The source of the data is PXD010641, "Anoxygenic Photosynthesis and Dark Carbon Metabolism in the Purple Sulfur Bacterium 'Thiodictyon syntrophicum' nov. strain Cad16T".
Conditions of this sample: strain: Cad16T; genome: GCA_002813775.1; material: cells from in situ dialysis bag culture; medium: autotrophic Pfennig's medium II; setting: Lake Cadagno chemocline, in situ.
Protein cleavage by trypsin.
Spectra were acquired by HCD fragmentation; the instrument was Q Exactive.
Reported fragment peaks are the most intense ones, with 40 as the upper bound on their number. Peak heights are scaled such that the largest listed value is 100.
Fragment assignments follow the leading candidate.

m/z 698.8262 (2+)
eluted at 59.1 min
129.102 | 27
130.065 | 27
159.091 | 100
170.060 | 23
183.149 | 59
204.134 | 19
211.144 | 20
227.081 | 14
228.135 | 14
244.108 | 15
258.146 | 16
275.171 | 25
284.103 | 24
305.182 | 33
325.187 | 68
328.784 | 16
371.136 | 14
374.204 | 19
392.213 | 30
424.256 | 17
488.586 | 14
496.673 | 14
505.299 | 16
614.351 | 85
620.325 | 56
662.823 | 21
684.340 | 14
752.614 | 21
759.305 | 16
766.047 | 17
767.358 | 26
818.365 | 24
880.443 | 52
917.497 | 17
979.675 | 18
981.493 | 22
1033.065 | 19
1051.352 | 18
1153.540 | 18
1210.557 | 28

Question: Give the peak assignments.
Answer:
y_2 +GK: 204.134
y_3 +T: 305.182
y_4 +S: 392.213
y_5 +L: 505.299
y_6 +D: 620.325
y_7 +M[+15.9949]: 767.358
y_8 +L: 880.443
y_9 +T: 981.493
y_11 +GD: 1153.540
y_12 +G: 1210.557
b_2 +WG: 244.108
y_1-H2O: 129.102
y_4-H2O: 374.204
y_9-CH4SO: 917.497
b_7-H2O: 759.305
Imm-W: 159.091

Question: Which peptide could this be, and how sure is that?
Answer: WGGDTLM[+15.9949]DLSTGK
Confidence in the match: 99%